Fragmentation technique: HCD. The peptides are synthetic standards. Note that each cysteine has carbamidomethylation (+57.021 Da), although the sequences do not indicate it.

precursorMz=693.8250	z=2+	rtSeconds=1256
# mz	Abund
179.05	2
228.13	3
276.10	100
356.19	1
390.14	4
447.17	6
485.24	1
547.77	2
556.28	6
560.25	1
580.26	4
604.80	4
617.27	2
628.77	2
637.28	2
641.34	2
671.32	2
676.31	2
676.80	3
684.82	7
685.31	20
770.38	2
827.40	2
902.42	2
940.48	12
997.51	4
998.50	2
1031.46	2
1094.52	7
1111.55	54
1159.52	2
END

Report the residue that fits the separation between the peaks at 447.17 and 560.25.
A difference of 113.08 is observed; it matches leucine or isoleucine (L/I), residue mass 113.08.

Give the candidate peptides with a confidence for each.
INQEREGIGNPC, secure

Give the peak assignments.
179.05 y1, 276.10 y2, 390.14 y3, 447.17 y4, 560.25 y5, 617.27 y6, 902.42 y8, 1031.46 y9, 1159.52 y10, 580.26 y10++, 637.28 y11++, 228.13 b2, 356.19 b3, 485.24 b4, 641.34 b5, 770.38 b6, 827.40 b7, 940.48 b8, 997.51 b9, 1111.55 b10, 556.28 b10++, 604.80 b11++, 628.77 y11-NH3++, 1094.52 b10-NH3, 547.77 b10-NH3++, 684.82 precursor-H2O++, 685.31 precursor-NH3++

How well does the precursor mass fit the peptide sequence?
-0.2 ppm, based on a calculated m/z of 693.8252.

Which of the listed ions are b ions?
b2, b3, b4, b5, b6, b7, b8, b9, b10 and b11.

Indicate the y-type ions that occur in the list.
y1, y2, y3, y4, y5, y6, y8, y9, y10 and y11.

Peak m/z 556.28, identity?
The annotation at m/z 556.28 is b10++, which stands for the first 10 residues (INQEREGIGN), charge 2+.